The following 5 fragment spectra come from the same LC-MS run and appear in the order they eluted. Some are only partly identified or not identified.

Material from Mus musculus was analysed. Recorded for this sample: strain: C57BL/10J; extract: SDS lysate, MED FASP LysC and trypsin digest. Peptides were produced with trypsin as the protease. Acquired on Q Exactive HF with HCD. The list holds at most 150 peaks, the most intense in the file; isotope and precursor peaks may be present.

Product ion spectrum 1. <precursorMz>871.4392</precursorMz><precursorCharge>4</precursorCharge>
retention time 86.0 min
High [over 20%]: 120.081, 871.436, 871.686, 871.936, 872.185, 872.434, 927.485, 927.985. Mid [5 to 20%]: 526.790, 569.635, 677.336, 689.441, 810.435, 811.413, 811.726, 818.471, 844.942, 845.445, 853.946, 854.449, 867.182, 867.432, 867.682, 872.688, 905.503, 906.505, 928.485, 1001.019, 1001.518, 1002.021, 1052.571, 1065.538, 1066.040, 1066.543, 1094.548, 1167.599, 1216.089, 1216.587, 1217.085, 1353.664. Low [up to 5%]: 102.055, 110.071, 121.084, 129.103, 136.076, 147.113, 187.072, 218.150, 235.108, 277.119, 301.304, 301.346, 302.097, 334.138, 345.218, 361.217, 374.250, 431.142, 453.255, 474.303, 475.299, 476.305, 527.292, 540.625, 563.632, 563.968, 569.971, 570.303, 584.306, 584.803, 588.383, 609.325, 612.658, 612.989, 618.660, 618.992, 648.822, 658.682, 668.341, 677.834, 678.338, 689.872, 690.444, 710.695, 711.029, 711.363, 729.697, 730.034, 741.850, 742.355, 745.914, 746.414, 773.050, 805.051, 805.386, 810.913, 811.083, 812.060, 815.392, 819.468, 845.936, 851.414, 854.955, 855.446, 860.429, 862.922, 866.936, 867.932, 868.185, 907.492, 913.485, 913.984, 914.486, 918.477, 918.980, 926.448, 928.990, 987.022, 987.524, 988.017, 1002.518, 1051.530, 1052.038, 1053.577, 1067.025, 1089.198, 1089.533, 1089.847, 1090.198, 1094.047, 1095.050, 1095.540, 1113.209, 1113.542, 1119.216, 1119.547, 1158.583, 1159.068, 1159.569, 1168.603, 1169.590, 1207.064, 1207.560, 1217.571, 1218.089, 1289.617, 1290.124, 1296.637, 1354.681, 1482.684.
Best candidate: none found

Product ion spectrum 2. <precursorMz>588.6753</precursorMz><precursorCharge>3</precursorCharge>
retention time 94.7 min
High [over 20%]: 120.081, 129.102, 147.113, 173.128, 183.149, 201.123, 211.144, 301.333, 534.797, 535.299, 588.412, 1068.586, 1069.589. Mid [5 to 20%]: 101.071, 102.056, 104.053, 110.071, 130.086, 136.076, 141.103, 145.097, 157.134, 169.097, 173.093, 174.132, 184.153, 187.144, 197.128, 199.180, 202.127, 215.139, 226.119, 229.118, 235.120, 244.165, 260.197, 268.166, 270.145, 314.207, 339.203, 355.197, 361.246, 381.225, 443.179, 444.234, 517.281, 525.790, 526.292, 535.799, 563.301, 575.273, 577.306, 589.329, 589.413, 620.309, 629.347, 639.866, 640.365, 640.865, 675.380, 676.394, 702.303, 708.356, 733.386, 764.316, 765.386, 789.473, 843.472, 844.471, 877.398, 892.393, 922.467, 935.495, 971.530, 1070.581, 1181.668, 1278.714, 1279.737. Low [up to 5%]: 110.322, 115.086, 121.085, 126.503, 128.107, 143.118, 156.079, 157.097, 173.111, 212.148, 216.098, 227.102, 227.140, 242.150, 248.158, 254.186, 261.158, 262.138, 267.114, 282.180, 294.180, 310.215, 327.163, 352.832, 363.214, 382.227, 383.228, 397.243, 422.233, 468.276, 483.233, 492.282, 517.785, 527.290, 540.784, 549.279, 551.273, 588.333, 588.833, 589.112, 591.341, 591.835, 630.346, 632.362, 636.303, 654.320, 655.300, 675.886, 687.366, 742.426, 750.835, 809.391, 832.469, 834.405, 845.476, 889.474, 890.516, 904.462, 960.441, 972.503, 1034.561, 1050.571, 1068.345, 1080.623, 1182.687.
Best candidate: SLLTAPLPQTIHMTLK
Assignment confidence: firm
Chemical formula: C80H138N20O22S | Calculated monoisotopic mass: 1763.0015 Da | Share of listed intensity explained: 61% | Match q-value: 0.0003 | Species: Mus musculus
Ion assignments: 147.113 = y1, 260.197 = y2, 361.246 = y3, 492.282 = y4, 629.347 = y5, 742.426 = y6, 843.472 = y7, 971.530 = y8, 1068.586 = y9, 534.797 = y9 2+, 1181.668 = y10, 591.341 = y10 2+, 1278.714 = y11, 639.866 = y11 2+, 675.380 = y12 2+, 201.123 = b2, 314.207 = b3, 129.102 = y1-H2O, 130.086 = y1-NH3, 1050.571 = y9-H2O, 525.790 = y9-H2O 2+, 397.243 = b4-H2O, 468.276 = b5-H2O, 173.128 = a2, 141.103 = internal-AP-CO, 145.097 = internal-TA-CO, 169.097 = internal-AP, 173.093 = internal-TA, 183.149 = internal-PL-CO, 187.144 = internal-LT-CO, 197.128 = internal-LT-H2O, 211.144 = internal-PL, 215.139 = internal-LT, 226.119 = internal-PQ, 270.145 = internal-TAP, 282.180 = internal-APL, 339.203 = internal-LPQ, 383.228 = internal-LTAP, 577.306 = internal-PQTIH, 101.071 = Q immonium, 104.053 = M immonium, 110.071 = H immonium, 174.132 = a2 isotope, 184.153 = internal-PL-CO isotope, 202.127 = b2 isotope, 212.148 = internal-PL isotope, 526.292 = y9-H2O 2+ isotope, 535.299 = y9 2+ isotope, 535.799 = y9 2+ 2nd isotope, 630.346 = y5 isotope, 640.365 = y11 2+ isotope, 640.865 = y11 2+ 2nd isotope, 675.886 = y12 2+ isotope, 844.471 = y7 isotope, 845.476 = y7 2nd isotope, 1069.589 = y9 isotope

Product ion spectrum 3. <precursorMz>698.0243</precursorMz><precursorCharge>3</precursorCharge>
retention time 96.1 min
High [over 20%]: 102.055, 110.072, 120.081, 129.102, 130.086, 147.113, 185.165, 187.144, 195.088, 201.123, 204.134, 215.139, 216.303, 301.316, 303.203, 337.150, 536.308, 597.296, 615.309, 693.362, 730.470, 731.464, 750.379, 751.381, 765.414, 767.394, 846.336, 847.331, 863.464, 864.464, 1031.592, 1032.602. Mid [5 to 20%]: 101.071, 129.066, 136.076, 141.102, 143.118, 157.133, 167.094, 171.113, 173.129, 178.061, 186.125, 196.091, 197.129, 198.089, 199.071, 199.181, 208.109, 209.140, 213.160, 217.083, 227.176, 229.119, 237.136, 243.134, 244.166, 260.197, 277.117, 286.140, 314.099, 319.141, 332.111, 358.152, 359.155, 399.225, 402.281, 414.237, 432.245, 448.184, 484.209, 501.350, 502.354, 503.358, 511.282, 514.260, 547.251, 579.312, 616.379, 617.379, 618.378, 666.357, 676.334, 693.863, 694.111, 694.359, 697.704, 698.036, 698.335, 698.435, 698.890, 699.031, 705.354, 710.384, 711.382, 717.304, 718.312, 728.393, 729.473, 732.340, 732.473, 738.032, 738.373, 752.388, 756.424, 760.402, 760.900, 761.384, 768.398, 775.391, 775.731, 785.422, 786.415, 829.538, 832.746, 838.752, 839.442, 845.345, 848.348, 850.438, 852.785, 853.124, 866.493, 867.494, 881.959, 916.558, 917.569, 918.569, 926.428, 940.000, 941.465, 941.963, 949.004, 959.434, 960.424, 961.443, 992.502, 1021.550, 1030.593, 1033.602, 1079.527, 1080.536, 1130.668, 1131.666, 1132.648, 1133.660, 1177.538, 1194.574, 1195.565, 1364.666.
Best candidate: TLGGSQALGLDSEIGNFEVGK
Assignment confidence: firm
Chemical formula: C90H146N24O33 | Calculated monoisotopic mass: 2091.0484 Da | Share of listed intensity explained: 39% | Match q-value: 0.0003 | Species: Mus musculus
Ion assignments: 147.113 = y1, 204.134 = y2, 303.203 = y3, 432.245 = y4, 579.312 = y5, 693.362 = y6, 750.379 = y7, 863.464 = y8, 992.502 = y9, 1079.527 = y10, 1194.574 = y11, 1364.666 = y13, 215.139 = b2, 615.309 = b7, 728.393 = b8, 785.422 = b9, 129.102 = y1-H2O, 130.086 = y1-NH3, 186.125 = y2-H2O, 414.237 = y4-H2O, 676.334 = y6-NH3, 1177.538 = y11-NH3, 197.129 = b2-H2O, 597.296 = b7-H2O, 710.384 = b8-H2O, 187.144 = a2, 244.166 = a3, 286.140 = internal-GLD, 314.099 = internal-DSE-H2O, 319.141 = internal-GNF, 332.111 = internal-DSE, 399.225 = internal-LGLD, 448.184 = internal-GNFE, 101.071 = Q immonium, 102.055 = E immonium, 120.081 = F immonium, 694.359 = y6 isotope, 711.382 = b8-H2O isotope, 751.381 = y7 isotope, 752.388 = y7 2nd isotope, 864.464 = y8 isotope, 1080.536 = y10 isotope

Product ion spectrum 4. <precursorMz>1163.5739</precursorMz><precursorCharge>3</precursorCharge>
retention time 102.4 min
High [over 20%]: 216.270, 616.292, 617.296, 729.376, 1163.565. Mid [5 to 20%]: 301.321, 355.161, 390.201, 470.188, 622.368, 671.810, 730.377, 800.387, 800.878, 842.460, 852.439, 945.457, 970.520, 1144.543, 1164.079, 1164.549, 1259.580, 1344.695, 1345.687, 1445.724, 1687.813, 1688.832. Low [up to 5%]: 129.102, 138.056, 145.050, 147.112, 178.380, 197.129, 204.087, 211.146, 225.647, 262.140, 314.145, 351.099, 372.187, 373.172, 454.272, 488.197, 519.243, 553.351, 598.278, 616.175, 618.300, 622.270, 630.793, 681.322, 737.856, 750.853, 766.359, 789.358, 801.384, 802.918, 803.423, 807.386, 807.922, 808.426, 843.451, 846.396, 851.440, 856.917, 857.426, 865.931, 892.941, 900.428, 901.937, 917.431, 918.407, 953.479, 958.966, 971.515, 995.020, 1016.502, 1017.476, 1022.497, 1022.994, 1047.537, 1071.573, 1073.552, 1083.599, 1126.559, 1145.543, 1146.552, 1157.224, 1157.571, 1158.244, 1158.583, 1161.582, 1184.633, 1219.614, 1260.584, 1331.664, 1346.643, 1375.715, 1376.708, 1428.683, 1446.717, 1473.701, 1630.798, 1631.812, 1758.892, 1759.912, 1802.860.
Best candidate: VPLSRS[+79.9663]PQAQDTLGSLAGGQTGCTIQLLPEQDK
Assignment confidence: good
Lower-ranked matches: VPLS[+79.9663]RSPQAQDTLGSLAGGQTGCTIQLLPEQDK (speculative)
Too few site-determining ions to place the modification firmly.
Chemical formula: C144H243N42O54PS | Calculated monoisotopic mass: 3487.7018 Da | Share of listed intensity explained: 63% | Species: Mus musculus
Ion assignments for the first candidate: 147.112 = y1, 262.140 = y2, 390.201 = y3, 519.243 = y4, 616.292 = y5, 729.376 = y6, 842.460 = y7, 970.520 = y8, 1083.599 = y9, 1184.633 = y10, 1344.695 = y12, 1445.724 = y13, 1630.798 = y15, 1687.813 = y16, 1758.892 = y17, 197.129 = b2, 553.351 = b5, 945.457 = b8, 1016.502 = b9, 1144.543 = b10, 1259.580 = b11, 1473.701 = b13, 865.931 = b16 2+, 1022.497 = b20 2+, 129.102 = y1-H2O, 372.187 = y3-H2O, 373.172 = y3-NH3, 598.278 = y5-H2O, 953.479 = y8-NH3, 1428.683 = y13-NH3, 807.386 = y15-NH3 2+, 622.368 = b6-H3PO4, 1126.559 = b10-H2O, 1161.582 = b11-H3PO4, 671.810 = b12-H2O 2+, 1375.715 = b13-H3PO4, 800.387 = b15-H2O 2+, 800.878 = b15-NH3 2+, 856.917 = b16-H2O 2+, 892.941 = b17-NH3 2+, 1331.664 = b27-H3PO4 2+, 211.146 = internal-PL, 314.145 = internal-AGGQ, 355.161 = internal-PEQ, 470.188 = internal-PEQD, 617.296 = y5 isotope, 618.300 = y5 2nd isotope, 730.377 = y6 isotope, 801.384 = b15-NH3 2+ isotope, 857.426 = b16-H2O 2+ isotope, 971.515 = y8 isotope, 1022.994 = b20 2+ isotope, 1145.543 = b10 isotope, 1146.552 = b10 2nd isotope, 1260.584 = b11 isotope, 1345.687 = y12 isotope, 1376.708 = b13-H3PO4 isotope, 1446.717 = y13 isotope, 1631.812 = y15 isotope

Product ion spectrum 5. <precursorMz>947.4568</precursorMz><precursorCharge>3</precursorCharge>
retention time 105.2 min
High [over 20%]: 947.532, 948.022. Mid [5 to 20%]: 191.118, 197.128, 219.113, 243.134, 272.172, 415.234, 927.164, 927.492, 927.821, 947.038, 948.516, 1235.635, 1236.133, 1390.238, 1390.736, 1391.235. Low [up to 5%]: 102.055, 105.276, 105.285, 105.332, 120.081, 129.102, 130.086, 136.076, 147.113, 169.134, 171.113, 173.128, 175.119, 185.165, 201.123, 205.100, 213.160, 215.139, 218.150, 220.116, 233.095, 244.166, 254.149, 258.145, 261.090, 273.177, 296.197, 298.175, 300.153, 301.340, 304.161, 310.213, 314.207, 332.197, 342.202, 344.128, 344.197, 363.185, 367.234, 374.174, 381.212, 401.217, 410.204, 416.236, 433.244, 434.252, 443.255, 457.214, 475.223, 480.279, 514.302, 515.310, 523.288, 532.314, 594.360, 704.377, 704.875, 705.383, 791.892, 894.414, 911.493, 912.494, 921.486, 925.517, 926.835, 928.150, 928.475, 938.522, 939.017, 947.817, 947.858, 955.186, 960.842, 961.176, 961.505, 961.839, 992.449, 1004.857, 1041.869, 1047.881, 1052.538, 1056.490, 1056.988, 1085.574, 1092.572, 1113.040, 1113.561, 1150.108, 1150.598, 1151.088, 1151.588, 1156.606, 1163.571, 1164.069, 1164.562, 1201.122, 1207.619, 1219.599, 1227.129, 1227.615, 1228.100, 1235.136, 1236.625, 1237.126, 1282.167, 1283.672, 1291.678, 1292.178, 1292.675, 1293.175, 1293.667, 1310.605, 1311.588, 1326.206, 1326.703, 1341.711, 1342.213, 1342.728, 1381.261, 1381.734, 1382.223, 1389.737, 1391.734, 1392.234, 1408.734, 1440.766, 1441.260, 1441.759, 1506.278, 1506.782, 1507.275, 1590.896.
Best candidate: LGESQTLQQFSRDVDEIEAW[+31.9898]ISEK
Assignment confidence: speculative
Ion assignments: 147.113 = y1, 363.185 = y3, 894.414 = y7, 992.449 = y16 2+, 1056.490 = y17 2+, 1113.040 = y18 2+, 1163.571 = y19 2+, 1227.615 = y20 2+, 171.113 = b2, 300.153 = b3, 1219.599 = b11, 129.102 = y1-H2O, 130.086 = y1-NH3, 258.145 = y2-H2O, 102.055 = E immonium, 120.081 = F immonium, 1056.988 = y17 2+ isotope, 1164.069 = y19 2+ isotope, 1164.562 = y19 2+ 2nd isotope